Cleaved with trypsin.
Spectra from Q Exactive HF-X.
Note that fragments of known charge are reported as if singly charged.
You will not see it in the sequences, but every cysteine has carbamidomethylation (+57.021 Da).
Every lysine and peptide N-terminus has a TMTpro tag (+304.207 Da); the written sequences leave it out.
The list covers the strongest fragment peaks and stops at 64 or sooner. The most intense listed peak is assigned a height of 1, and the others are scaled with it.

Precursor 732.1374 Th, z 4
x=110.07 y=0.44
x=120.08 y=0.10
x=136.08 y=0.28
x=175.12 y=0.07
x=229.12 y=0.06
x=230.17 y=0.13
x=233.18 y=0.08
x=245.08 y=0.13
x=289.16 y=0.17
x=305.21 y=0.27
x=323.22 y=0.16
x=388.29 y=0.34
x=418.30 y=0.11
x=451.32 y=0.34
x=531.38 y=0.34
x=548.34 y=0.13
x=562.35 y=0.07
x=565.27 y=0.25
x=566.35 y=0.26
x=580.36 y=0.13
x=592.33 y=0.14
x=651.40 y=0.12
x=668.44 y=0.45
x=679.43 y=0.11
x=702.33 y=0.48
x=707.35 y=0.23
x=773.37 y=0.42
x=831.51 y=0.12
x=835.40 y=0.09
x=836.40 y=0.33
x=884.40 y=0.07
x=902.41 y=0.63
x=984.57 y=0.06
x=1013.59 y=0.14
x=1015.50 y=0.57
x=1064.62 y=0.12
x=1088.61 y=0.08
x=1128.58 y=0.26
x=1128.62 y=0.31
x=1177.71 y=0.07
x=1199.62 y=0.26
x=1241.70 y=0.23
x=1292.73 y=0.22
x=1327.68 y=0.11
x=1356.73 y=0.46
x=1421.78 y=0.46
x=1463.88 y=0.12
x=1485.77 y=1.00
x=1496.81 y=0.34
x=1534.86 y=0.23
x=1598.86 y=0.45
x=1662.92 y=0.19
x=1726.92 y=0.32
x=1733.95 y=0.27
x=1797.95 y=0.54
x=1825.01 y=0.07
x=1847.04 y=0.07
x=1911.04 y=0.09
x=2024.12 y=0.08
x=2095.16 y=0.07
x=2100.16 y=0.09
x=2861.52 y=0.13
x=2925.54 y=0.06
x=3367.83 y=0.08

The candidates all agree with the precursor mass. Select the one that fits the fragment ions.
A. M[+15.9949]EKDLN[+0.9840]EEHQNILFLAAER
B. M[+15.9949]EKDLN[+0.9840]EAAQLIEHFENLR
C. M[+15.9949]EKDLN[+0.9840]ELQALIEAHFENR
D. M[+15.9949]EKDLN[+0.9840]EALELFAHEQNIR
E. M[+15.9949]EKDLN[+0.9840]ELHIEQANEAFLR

C, M[+15.9949]EKDLN[+0.9840]ELQALIEAHFENR. Number of matched b and y ions: 7 for A, 7 for B, 20 for C, 7 for D and 9 for E.

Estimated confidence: 98%
Ion assignments:
- H immonium, 110.07
- F immonium, 120.08
- y1+, 175.12
- internal DL, 229.12
- internal N[+0.9840]E, 245.08
- y2+, 289.16
- intact tag, 305.21
- internal KD, 548.34
- internal EK, 562.35
- y4+, 565.27
- y5+, 702.33
- y6+, 773.37
- y7-H2O+, 884.40
- y7+, 902.41
- b3+, 1013.59
- y8+, 1015.50
- b4-CH4SO+, 1064.62
- y9+, 1128.58
- b4+, 1128.62
- b5-CH4SO+, 1177.71
- y10+, 1199.62
- b5+, 1241.70
- b6-CH4SO+, 1292.73
- y11+, 1327.68
- b6+, 1356.73
- b7-CH4SO+, 1421.78
- b7+, 1485.77
- b8-CH4SO+, 1534.86
- b8+, 1598.86
- b9-CH4SO+, 1662.92
- b9+, 1726.92
- b10-CH4SO+, 1733.95
- b10+, 1797.95
- b11-CH4SO+, 1847.04
- b11+, 1911.04
- b12+, 2024.12
- parent+, 2925.54